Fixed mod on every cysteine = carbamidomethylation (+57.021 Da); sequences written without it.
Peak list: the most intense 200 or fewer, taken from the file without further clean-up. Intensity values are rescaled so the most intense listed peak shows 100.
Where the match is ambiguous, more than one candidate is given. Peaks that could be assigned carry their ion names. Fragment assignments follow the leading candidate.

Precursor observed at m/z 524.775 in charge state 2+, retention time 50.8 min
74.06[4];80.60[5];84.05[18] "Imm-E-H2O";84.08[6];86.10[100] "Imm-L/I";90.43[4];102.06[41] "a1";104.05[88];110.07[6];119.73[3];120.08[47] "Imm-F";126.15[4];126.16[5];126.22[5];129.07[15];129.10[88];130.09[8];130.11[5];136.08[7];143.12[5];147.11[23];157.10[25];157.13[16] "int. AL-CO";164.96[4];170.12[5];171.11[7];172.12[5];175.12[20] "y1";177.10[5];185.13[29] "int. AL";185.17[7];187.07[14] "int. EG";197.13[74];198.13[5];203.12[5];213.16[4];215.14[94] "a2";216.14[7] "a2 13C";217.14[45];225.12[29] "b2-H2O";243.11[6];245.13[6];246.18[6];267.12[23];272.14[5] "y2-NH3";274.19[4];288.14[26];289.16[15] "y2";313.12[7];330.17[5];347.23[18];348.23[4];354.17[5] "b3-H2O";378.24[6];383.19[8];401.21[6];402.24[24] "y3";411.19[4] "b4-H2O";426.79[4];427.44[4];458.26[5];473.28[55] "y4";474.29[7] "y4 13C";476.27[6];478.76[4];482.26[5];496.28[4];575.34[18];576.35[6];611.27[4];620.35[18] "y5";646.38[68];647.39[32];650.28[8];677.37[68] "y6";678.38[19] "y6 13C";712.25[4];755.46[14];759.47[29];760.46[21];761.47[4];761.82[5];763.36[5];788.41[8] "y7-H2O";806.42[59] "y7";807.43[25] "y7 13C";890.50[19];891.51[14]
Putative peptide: EIEGFALNR, probability 0.99
Modifications: none; Chemical formula: C46H73N13O15; Calculated mass: 1047.5349 Da; Explained intensity: 45%; Species: Drosophila melanogaster; Observed mass: 1047.535 Da; Stretches of unproven order: E1-I2
Likely co-fragmented peptide: GVMLAVETVK [z=2] - y1 147.11, b2 157.10, y2 246.18, b3 288.14, y3 347.23, y4 476.27, y5 575.34, y6 646.38, y8 890.50

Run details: Species of origin: Drosophila melanogaster. Sample conditions: material: flight muscle. Protease: trypsin. Fragmentation by HCD; spectra measured on Q Exactive HF.